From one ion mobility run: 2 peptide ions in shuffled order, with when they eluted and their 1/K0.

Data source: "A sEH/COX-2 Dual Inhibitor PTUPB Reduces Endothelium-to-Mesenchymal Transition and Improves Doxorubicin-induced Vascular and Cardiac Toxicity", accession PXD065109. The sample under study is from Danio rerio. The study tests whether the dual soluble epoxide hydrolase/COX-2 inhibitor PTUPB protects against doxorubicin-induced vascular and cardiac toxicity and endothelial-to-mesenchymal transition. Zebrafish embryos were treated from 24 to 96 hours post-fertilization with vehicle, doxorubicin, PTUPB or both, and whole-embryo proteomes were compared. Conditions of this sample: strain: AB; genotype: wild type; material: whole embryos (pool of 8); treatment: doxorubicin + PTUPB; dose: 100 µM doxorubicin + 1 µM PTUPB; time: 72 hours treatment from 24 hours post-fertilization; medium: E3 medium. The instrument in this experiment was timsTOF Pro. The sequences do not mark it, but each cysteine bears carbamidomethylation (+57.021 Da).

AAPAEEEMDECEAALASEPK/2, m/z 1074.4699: 55.2 min, 1/K0 1.133
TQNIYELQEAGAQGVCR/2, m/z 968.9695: 54.6 min, 1/K0 1.105